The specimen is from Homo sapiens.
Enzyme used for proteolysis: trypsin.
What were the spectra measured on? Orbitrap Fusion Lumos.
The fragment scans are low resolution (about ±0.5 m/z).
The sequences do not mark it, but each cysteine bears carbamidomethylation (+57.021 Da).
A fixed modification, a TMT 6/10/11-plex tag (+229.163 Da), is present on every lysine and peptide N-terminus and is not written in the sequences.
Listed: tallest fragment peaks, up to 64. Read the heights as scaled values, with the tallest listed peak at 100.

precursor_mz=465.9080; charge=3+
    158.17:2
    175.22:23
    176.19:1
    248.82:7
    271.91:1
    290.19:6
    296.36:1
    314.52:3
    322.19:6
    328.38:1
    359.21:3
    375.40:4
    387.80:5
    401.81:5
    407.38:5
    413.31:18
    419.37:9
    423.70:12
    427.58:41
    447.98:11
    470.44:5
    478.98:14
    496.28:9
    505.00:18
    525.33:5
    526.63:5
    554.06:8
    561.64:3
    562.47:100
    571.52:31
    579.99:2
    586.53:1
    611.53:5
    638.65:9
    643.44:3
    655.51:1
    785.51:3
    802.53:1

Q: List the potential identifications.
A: RVGLFHS(+79.97)DR
ID confidence: 99%
Other possibilities: none found

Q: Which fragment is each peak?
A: 175.22 (y(1)); 248.82 (y(4)-H3PO4 2+); 290.19 (y(2)); 322.19 (y(5)-H3PO4 2+); 359.21 (y(3)-H3PO4); 375.40 (b(8)-H3PO4 3+); 401.81 (b(5) 2+); 407.38 (y(7)-H3PO4 2+); 427.58 (y(6) 2+); 470.44 (b(6) 2+); 496.28 (y(4)-H3PO4); 505.00 (b(7)-H3PO4 2+); 525.33 (b(3)-NH3); 554.06 (b(7) 2+); 562.47 (b(8)-H3PO4 2+); 611.53 (b(8) 2+); 643.44 (y(5)-H3PO4); 655.51 (b(4)); 785.51 (b(5)-NH3); 802.53 (b(5))

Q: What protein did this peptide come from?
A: Polyhomeotic-like protein 2 (PHC2, Q8IXK0), residues 676 to 684.

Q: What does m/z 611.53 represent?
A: The signal at m/z 611.53 is annotated b(8) 2+: the first 8 residues (RVGLFHSD), charge 2+.

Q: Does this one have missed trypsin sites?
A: 1: after R1.

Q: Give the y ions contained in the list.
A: y1, y2 and y6.